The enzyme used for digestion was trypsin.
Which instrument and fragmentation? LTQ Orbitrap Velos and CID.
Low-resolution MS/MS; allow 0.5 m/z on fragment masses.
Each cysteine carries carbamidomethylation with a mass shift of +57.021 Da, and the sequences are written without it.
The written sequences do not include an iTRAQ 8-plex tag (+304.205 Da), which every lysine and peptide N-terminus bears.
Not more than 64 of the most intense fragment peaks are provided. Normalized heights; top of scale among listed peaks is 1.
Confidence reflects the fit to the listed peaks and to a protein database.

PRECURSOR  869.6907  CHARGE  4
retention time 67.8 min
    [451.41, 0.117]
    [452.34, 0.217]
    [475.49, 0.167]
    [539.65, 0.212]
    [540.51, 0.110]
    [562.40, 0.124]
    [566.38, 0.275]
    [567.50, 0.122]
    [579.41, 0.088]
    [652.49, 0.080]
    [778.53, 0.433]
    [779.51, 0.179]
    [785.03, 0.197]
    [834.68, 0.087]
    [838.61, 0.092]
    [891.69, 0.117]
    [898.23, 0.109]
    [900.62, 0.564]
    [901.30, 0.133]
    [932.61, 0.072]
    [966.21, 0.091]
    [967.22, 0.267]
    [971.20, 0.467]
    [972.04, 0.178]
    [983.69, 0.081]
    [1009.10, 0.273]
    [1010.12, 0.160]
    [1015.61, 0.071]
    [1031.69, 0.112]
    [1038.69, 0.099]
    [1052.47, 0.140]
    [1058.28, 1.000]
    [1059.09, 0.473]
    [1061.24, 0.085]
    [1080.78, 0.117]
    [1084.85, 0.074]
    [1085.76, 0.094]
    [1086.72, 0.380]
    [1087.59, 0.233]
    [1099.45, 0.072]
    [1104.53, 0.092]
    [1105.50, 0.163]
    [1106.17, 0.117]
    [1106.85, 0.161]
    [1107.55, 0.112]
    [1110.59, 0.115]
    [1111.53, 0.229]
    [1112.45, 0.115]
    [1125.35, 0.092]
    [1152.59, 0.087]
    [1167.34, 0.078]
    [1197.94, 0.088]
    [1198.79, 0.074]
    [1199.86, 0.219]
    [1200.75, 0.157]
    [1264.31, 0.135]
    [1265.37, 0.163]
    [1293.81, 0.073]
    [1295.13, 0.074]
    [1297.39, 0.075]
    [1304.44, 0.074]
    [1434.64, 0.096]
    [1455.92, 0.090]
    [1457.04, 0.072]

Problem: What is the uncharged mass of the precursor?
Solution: Mass (neutral) 3474.734 Da, computed as (m/z − 1.00728) × 4.

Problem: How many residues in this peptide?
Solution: Its length is 24 residues.

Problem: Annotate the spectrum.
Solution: {"451.41": "y1+", "452.34": "b1+", "475.49": "y5++", "562.40": "y2-NH3+", "566.38": "b2+", "567.50": "b2+ isotope", "579.41": "y2+", "778.53": "b4+", "779.51": "b4+ isotope", "891.69": "b5+", "898.23": "y12++", "900.62": "y20+++", "971.20": "y22+++ or y13++", "1038.69": "b6+", "1099.45": "y15++", "1107.55": "b7-H2O+", "1167.34": "y17-H2O++", "1199.86": "b18++", "1264.31": "b19++", "1455.92": "y22++"}

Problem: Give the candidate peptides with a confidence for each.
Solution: {"FNPDIFSPGVRFPESCQDEVRDQK": 0.99}